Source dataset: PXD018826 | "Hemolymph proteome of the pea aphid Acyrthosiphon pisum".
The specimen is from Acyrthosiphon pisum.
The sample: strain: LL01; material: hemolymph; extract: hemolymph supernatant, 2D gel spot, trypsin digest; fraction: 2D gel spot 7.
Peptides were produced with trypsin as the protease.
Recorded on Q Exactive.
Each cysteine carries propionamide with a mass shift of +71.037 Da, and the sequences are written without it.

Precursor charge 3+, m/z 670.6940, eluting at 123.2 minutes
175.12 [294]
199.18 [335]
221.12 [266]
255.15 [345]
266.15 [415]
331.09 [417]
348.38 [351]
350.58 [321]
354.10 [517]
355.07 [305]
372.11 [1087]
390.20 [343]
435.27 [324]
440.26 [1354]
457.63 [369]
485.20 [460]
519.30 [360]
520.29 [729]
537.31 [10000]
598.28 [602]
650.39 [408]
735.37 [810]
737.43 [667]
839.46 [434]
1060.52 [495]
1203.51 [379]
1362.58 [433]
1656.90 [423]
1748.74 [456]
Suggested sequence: [+27.9949]-DNNLLGKFELTSIPPAPR, 35%
Fragment assignments:
175.12: y1
440.26: y4
537.31: y5
650.39: y6
737.43: y7
372.11: b3
485.20: b4
598.28: b5
255.15: y2-17
520.29: y5-17
354.10: b3-18
266.15: PPA internal
390.20: FEL internal